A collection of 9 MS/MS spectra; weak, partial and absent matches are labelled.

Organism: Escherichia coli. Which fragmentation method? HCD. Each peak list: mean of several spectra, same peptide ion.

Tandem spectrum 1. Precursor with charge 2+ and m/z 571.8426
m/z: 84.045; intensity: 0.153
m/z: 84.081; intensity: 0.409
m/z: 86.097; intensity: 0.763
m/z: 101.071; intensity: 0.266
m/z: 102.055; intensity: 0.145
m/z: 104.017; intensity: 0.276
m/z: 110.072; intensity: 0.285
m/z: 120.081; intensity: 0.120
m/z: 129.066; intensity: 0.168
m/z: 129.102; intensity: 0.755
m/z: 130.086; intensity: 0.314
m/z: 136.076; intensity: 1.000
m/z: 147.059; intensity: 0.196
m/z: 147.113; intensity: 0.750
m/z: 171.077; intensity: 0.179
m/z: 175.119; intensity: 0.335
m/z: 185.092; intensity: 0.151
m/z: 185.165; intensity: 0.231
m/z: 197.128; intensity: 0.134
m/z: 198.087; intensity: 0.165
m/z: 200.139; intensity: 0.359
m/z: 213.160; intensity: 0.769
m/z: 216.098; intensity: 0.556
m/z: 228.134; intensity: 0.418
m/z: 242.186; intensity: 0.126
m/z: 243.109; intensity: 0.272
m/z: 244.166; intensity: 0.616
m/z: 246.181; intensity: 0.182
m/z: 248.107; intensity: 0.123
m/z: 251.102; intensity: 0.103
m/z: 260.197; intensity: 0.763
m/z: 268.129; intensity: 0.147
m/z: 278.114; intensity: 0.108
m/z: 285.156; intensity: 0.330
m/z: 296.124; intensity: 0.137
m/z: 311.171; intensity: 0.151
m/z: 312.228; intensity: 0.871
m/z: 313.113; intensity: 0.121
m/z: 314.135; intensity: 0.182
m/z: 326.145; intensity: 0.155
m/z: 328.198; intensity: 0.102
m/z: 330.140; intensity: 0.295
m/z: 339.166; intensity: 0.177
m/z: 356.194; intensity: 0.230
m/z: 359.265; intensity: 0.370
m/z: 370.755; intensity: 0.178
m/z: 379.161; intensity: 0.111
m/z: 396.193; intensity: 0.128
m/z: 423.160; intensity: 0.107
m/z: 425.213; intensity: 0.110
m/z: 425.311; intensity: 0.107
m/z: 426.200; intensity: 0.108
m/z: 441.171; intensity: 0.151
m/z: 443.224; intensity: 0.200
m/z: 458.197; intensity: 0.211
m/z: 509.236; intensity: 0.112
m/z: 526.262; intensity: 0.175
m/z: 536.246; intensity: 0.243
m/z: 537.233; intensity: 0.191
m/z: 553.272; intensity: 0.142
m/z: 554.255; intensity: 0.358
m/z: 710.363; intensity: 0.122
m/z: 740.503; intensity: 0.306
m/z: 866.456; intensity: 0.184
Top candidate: ETTAPALKALK
ID confidence: probable
Backbone bonds with an ion: 3 of 10
Protein: Magnesium-transporting ATPase, P-type 1 (mgtA, P0ABB8)
Peaks accounted for: 84.05 is E-H2O immonium, 84.08 is K-NH3 immonium, 86.10 is L/I immonium, 102.06 is a1, 129.10 is y1-H2O, 130.09 is y1-NH3, 147.11 is y1, 242.19 is y2-H2O, 260.20 is y2, 314.14 is b3-H2O, 370.76 is y7++, 553.27 is b6-H2O, 740.50 is y7, 866.46 is b9-NH3

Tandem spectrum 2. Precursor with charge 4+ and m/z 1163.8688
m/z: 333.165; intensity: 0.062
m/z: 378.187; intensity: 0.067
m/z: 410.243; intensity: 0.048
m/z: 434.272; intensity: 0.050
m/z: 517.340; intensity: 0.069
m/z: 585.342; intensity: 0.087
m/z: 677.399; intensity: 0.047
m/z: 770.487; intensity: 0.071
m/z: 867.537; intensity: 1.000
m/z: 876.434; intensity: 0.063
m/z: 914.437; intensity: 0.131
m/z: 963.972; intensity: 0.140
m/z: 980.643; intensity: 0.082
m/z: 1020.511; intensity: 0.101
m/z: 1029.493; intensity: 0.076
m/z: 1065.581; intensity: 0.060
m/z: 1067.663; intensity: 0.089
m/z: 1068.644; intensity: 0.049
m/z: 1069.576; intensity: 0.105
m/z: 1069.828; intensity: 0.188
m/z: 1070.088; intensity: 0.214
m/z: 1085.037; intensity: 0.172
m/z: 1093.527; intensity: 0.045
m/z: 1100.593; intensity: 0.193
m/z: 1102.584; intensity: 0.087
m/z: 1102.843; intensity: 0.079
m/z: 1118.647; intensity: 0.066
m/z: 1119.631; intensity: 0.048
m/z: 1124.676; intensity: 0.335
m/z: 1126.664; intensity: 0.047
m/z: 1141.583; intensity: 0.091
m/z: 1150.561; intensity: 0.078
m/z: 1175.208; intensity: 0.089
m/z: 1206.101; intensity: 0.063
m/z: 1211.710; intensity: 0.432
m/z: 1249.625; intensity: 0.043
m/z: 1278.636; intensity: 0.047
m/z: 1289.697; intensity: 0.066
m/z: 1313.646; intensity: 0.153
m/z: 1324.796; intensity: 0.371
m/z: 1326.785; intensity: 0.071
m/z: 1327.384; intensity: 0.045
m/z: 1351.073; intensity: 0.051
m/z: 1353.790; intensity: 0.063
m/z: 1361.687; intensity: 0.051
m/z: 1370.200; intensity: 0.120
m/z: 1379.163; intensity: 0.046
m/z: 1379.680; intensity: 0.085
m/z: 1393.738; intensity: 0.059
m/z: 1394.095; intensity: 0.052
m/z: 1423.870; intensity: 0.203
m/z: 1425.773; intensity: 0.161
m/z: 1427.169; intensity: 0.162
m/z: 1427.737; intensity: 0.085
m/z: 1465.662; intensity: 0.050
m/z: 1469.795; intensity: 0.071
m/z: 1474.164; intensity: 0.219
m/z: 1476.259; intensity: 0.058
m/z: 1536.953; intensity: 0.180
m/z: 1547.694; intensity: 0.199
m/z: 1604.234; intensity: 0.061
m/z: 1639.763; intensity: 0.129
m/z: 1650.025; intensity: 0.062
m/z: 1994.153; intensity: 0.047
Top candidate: FVMPGAALNEDEFRQLEEQVLEIESGAILVISGSLPPGVKLEK
ID confidence: probable
Backbone bonds with an ion: 14 of 42
Protein: ATP-dependent 6-phosphofructokinase isozyme 2 (pfkB, P06999)
Peaks accounted for: 378.19 is b3, 410.24 is int PGAAL, 434.27 is y8++, 517.34 is y4, 770.49 is y7, 867.54 is y8, 1067.66 is y10, 1069.58 is y40++++, 1069.83 is y40++++ isotope, 1070.09 is y40++++ 2nd isotope, 1118.65 is y22++, 1124.68 is y11, 1175.21 is y23++, 1211.71 is y12, 1324.80 is y13, 1423.87 is y14, 1425.77 is y40+++, 1536.95 is y15, 1650.03 is y16, 1994.15 is y20

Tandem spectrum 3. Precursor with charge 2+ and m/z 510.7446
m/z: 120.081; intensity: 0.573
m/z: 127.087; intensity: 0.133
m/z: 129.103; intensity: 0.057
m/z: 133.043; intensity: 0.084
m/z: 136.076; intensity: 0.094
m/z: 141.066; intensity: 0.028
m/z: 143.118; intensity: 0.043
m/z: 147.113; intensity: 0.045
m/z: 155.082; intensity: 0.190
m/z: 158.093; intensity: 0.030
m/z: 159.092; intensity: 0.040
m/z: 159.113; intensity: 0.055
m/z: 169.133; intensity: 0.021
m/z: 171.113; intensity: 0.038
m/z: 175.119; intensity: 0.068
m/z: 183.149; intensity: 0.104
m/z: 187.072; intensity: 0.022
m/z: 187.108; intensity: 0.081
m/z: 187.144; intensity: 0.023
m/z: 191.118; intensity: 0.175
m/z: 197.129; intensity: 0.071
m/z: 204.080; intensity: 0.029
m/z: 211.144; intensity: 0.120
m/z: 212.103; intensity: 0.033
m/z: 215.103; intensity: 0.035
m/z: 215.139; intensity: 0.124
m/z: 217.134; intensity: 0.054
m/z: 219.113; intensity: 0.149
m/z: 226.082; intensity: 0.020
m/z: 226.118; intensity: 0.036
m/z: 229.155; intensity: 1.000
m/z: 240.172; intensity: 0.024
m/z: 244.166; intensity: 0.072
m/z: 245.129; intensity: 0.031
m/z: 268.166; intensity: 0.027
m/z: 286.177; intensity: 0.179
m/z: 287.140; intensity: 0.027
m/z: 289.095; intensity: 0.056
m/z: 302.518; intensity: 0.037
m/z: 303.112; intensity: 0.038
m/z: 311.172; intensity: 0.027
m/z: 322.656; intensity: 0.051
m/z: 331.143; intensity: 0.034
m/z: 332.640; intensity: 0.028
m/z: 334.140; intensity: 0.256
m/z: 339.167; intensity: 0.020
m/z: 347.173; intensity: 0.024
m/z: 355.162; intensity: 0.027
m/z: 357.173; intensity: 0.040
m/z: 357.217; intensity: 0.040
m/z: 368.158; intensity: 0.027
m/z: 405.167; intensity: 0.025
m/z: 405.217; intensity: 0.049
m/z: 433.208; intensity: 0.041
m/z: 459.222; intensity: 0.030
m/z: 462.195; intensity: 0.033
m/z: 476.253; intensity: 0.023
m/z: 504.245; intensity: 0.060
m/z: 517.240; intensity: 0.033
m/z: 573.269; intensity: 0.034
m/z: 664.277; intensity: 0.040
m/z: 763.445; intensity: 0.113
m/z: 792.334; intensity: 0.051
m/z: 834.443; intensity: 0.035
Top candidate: FADVAC(+57.02)AGPL
ID confidence: confident
Backbone bonds with an ion: 7 of 9
Protein: Phosphoglycerate kinase (pgk, P0A799)
Peaks accounted for: 120.08 is F immonium, 127.09 is int GP-CO, 133.04 is C(cam) immonium, 143.12 is int VA-CO, 155.08 is int GP, 171.11 is int VA, 187.07 is int AD, 187.11 is int DV-CO, 191.12 is a2, 211.14 is y2-H2O, 215.10 is int DV, 219.11 is b2, 226.12 is int AGP, 229.16 is y2, 268.17 is y3-H2O, 286.18 is y3, 289.10 is int C(+57.02)AG, 303.11 is int AC(+57.02)A, 331.14 is int VAC(+57.02), 334.14 is b3, 357.17 is int ADVA, 357.22 is y4, 405.22 is a4, 433.21 is b4, 476.25 is a5, 504.25 is b5, 517.24 is y5, 664.28 is b6, 792.33 is b8

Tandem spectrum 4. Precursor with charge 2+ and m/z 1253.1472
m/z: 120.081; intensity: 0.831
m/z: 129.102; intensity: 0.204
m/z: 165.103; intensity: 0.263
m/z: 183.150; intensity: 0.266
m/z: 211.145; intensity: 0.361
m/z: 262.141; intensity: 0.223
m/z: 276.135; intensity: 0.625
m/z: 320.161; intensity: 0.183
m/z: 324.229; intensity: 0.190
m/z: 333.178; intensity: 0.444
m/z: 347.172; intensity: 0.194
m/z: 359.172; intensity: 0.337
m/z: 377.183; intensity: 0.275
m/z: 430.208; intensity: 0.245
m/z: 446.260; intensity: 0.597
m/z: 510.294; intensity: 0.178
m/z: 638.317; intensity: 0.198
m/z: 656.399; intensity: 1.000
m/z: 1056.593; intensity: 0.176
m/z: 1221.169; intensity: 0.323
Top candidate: FQTAFAQLADN(+0.98)LQSALEPILADK
ID confidence: probable
Backbone bonds with an ion: 7 of 22
Protein: Cytidine deaminase (cdd, P0ABF6)
Peaks accounted for: 120.08 is F immonium, 129.10 is y1-H2O, 183.15 is int PI-CO, 211.15 is int PI, 262.14 is y2, 276.14 is b2, 320.16 is int TAF, 324.23 is int PIL, 333.18 is y3, 347.17 is int FAQ, 359.17 is b3-H2O, 377.18 is b3, 430.21 is b4-H2O, 446.26 is y4, 510.29 is int PILAD, 656.40 is y6, 1056.59 is y10

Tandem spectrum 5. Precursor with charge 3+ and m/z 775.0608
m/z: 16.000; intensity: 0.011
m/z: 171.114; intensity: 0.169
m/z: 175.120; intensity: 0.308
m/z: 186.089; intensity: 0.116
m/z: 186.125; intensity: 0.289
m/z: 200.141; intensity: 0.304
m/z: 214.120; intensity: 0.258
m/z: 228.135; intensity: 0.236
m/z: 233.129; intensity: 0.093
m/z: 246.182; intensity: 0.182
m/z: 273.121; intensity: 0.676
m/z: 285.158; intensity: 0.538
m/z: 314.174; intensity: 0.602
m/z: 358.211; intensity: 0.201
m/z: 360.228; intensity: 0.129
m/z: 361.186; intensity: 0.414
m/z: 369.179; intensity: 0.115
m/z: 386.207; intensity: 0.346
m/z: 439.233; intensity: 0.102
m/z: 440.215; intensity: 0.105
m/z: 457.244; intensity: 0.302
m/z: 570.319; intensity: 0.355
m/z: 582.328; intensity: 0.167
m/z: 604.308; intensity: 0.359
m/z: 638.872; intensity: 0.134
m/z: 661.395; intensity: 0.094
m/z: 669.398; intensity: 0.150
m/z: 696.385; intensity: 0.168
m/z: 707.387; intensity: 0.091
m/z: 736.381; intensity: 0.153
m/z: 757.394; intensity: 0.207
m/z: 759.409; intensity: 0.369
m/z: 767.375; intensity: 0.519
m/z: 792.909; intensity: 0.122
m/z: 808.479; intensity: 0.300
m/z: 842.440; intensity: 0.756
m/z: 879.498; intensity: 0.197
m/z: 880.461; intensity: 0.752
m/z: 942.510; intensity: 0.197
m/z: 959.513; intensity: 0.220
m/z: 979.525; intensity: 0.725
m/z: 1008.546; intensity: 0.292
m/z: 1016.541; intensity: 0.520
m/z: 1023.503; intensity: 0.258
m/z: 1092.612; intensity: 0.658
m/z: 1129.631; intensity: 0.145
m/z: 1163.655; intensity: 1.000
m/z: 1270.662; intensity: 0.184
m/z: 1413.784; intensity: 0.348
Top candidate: EYDPNRSANIALVLYKDGER
ID confidence: probable
Backbone bonds with an ion: 9 of 19
Protein: Large ribosomal subunit protein uL2 (rplB, P60422)
Peaks accounted for: 175.12 is y1, 273.12 is int SAN, 361.19 is y3, 386.21 is int SANI, 582.33 is y10++, 604.31 is y5, 638.87 is y11++, 767.38 is y6, 880.46 is y7, 979.53 is y8, 1092.61 is y9, 1163.66 is y10

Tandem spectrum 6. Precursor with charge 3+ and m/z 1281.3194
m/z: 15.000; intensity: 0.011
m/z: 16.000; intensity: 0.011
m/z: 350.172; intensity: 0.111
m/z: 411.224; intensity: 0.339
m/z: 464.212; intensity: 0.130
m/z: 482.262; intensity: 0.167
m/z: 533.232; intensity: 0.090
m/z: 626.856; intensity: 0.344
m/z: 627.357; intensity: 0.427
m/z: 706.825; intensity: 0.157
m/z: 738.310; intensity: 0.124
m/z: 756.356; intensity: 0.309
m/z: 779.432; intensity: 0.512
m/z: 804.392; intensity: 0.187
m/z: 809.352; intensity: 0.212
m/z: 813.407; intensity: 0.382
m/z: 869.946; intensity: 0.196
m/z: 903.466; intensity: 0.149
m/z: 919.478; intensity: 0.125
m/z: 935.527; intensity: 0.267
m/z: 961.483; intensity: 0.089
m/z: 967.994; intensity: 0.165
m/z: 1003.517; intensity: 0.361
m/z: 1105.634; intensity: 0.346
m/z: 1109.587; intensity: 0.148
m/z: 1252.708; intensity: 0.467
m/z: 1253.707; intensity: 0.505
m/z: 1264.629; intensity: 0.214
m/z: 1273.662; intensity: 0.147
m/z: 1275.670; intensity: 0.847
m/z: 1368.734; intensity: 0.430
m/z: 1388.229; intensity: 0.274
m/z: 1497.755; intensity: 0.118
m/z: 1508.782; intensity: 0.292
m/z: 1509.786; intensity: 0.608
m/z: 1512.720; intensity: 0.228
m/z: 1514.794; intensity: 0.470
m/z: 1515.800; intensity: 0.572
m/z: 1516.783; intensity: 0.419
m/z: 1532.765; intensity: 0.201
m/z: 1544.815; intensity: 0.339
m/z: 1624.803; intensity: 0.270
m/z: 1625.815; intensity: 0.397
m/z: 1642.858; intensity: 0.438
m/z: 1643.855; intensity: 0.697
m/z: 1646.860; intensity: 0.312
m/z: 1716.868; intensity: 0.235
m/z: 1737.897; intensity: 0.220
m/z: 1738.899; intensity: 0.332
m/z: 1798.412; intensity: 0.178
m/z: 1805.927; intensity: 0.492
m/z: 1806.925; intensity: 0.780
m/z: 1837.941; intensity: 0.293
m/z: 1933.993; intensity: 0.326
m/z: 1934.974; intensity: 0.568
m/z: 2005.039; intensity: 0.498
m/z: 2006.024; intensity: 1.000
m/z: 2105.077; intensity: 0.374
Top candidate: FTNTSGFAN(+0.98)KTQDVLLVAQYQFDFGLRPSIAYTK
ID confidence: likely
Peaks accounted for: 411.22 is y3, 464.21 is b4, 482.26 is y4, 533.23 is b5-H2O, 626.86 is y11++, 627.36 is y11++ isotope, 738.31 is b7-NH3, 779.43 is y7, 804.39 is b15-H2O++, 809.35 is b8-NH3, 813.41 is b15++, 869.95 is b16++, 903.47 is y15++, 919.48 is b17++, 935.53 is y8, 1105.63 is y10, 1252.71 is y11, 1253.71 is y11 isotope, 1275.67 is p-NH3+++, 1497.76 is y13-NH3, 1508.78 is y26++, 1512.72 is b14, 1514.79 is y13, 1515.80 is y13 isotope, 1516.78 is y13 2nd isotope, 1624.80 is y14-H2O, 1625.82 is b15, 1642.86 is y14, 1643.86 is y14 isotope, 1738.90 is b16, 1805.93 is y15, 1806.93 is y15 isotope, 1837.94 is b17, 1933.99 is y16, 1934.97 is y16 isotope, 2005.04 is y17, 2006.02 is y17 isotope

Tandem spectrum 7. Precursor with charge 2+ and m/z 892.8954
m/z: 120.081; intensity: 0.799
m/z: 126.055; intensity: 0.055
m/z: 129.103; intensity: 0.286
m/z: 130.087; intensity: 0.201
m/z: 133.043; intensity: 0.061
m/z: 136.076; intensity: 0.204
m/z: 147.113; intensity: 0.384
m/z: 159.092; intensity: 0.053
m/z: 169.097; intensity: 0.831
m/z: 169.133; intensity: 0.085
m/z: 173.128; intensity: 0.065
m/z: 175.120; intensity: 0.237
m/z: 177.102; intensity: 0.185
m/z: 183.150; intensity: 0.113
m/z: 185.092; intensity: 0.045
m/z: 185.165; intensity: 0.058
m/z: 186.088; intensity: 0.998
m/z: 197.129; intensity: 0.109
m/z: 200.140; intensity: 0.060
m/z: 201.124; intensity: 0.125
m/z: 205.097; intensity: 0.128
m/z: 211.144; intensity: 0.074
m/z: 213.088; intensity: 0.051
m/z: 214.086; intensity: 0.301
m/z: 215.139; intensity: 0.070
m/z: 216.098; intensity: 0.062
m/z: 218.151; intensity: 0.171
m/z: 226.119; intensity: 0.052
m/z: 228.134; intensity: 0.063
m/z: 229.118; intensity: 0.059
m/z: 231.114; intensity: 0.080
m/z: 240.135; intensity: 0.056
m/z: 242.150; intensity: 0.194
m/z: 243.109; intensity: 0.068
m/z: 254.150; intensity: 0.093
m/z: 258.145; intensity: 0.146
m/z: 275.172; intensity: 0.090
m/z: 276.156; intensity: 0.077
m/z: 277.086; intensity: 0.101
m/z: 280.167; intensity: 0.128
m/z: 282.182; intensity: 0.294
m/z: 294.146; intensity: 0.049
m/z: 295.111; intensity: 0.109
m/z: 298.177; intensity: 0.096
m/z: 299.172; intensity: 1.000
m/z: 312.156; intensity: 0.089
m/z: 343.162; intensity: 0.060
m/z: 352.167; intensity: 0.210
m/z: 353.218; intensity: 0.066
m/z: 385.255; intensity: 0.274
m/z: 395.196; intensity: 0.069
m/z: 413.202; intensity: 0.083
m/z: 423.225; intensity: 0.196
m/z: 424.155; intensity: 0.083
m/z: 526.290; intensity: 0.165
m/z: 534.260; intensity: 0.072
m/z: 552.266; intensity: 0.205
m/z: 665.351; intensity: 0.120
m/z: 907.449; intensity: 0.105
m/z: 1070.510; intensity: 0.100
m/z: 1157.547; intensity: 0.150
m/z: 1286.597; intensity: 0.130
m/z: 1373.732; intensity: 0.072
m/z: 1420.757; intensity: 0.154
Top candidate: GFFM(+15.99)ESYNQIEFEK
ID confidence: confident
Backbone bonds with an ion: 11 of 13
Peaks accounted for: 120.08 is F immonium, 129.10 is y1-H2O, 130.09 is y1-NH3, 136.08 is Y immonium, 147.11 is y1, 177.10 is a2, 205.10 is b2, 258.15 is y2-H2O, 276.16 is y2, 352.17 is b3, 423.23 is y3, 424.16 is int FM(+15.99)E, 534.26 is y4-H2O, 552.27 is y4, 665.35 is y5, 907.45 is y7, 1070.51 is y8, 1157.55 is y9, 1286.60 is y10

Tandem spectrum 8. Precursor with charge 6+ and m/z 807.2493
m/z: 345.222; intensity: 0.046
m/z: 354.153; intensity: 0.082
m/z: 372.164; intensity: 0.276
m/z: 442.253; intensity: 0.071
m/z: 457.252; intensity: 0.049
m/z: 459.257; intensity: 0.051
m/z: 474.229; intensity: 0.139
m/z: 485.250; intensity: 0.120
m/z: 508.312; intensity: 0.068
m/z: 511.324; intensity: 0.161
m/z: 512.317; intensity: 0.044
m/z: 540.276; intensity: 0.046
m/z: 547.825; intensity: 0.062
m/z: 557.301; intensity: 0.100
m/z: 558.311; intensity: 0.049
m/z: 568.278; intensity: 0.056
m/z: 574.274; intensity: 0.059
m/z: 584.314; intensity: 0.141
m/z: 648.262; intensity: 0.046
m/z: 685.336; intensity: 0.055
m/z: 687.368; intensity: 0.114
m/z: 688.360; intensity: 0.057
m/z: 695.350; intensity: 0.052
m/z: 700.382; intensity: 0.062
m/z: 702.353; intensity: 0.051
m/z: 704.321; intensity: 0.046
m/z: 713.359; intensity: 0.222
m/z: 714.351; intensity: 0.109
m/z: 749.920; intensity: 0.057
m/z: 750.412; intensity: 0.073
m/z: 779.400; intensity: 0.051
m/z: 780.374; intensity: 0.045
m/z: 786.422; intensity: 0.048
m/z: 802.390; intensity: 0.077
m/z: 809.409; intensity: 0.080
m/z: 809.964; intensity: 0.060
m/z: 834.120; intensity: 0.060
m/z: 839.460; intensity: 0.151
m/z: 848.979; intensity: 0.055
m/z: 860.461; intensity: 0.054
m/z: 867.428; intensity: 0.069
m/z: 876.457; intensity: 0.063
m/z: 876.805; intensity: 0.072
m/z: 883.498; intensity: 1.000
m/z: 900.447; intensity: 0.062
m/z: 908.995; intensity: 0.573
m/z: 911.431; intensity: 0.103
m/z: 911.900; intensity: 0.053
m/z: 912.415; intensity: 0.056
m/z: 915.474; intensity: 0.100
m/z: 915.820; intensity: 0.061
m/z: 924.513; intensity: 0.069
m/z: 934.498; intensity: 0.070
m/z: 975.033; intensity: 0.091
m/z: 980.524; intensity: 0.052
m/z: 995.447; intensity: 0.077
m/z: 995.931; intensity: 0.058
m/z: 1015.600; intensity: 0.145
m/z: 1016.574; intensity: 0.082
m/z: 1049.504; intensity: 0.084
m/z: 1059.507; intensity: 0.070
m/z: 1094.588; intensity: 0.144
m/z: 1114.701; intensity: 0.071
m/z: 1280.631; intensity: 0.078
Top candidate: FSHLVEPGLNWKPTFIDEVKPVN(+0.98)VEAVRELAASGVMLTSDEN(+0.98)VV
ID confidence: possible
Peaks accounted for: 354.15 is b3-H2O, 372.16 is b3, 457.25 is a4, 459.26 is int PTFI, 485.25 is b4, 568.28 is int PGLNW, 584.31 is b5, 695.35 is b6-H2O, 713.36 is b6, 714.35 is b6 isotope, 867.43 is b8, 980.52 is b9, 1094.59 is b10, 1280.63 is b11

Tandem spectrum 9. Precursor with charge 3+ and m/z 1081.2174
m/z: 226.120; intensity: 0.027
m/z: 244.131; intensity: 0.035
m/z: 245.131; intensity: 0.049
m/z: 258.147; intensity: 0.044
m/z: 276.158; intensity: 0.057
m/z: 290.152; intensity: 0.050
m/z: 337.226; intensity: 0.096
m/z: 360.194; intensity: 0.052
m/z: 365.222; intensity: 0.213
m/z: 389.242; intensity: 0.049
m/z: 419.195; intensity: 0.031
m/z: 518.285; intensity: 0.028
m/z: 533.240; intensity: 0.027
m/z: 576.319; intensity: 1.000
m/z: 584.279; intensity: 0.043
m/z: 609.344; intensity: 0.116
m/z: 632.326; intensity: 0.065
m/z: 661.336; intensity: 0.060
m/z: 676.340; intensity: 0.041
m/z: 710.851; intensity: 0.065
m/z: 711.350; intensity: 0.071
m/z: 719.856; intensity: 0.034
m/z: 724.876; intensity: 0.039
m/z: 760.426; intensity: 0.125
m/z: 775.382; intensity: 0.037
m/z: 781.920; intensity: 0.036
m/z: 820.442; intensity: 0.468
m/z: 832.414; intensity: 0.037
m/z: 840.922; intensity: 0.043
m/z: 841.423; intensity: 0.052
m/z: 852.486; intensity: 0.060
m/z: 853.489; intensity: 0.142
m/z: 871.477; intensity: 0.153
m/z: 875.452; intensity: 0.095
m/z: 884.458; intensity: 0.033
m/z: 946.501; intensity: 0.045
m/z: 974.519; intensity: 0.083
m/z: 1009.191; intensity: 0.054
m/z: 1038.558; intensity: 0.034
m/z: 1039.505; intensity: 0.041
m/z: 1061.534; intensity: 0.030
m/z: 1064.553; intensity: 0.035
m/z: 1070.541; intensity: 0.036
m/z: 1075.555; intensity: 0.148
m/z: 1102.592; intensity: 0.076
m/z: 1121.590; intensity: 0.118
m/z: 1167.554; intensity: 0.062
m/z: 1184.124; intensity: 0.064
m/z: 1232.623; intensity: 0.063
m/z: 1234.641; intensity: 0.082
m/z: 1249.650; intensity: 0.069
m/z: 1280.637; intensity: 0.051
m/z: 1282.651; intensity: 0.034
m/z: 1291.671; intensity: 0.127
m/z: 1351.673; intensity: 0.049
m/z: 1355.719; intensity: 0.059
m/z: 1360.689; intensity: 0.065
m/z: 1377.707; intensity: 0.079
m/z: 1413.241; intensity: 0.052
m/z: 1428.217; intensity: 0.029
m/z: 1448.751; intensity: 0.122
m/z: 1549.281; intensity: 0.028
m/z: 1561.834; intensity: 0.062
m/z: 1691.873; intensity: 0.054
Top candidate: FAAENKNTYGALASLELAQQFVDKNELEK
ID confidence: confident
Backbone bonds with an ion: 21 of 28
Protein: Ancillary SecYEG translocon subunit (yfgM, P76576)
Peaks accounted for: 244.13 is int DK, 258.15 is y2-H2O, 276.16 is y2, 290.15 is b3, 389.24 is y3, 419.20 is b4, 518.29 is y4, 533.24 is b5, 584.28 is b11++, 632.33 is y5, 661.34 is b6, 676.34 is b13++, 710.85 is b14-H2O++, 711.35 is b14-NH3++, 719.86 is b14++, 724.88 is y12++, 760.43 is y6, 775.38 is b7, 832.41 is b16-NH3++, 840.92 is b16++, 841.42 is b16++ isotope, 875.45 is y7, 974.52 is y8, 1075.56 is p-NH3+++, 1121.59 is y9, 1167.55 is b11, 1232.62 is y10-NH3, 1249.65 is y10, 1280.64 is b12, 1282.65 is y23-NH3++, 1351.67 is b13, 1360.69 is y11-NH3, 1377.71 is y11, 1448.75 is y12, 1561.83 is y13